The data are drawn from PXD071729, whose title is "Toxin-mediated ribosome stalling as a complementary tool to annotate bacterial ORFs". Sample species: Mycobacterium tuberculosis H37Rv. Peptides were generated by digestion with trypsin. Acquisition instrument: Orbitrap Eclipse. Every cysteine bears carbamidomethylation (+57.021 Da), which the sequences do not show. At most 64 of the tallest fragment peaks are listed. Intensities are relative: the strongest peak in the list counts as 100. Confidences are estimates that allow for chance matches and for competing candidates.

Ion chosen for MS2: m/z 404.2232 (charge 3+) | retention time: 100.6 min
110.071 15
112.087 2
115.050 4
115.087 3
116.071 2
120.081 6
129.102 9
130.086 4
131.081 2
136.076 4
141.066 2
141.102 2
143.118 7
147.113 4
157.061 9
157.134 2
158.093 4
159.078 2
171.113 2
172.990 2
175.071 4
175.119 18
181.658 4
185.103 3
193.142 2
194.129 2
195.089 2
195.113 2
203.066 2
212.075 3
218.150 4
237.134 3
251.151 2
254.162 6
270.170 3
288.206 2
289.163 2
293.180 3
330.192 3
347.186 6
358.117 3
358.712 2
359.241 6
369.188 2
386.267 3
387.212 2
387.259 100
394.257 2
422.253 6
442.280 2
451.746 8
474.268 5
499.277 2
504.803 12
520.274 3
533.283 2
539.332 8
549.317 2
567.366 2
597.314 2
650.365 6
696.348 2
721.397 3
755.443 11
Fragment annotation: y1 +R 175.119, y2 +I 288.206, y3 +A 359.241, y4 +D 474.268, y7 +PAL 755.443, y9^2 +PR 504.803, b2 +SD 203.066, y1-17 158.093, a2 175.071, immonium R-17 112.087
Best candidate: SDPRPALDAIR (prob. 99%)
Formula: C51H87N17O17
Theoretical neutral mass: 1209.6466 Da
Precursor error: +1.0 ppm
Backbone bonds with an ion: 6 of 10
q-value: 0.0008
Protein's organism: Mycobacterium tuberculosis
Observed mass: 1209.648 Da
Order not shown by the fragments: S1-D2, P3-R4, P5-L7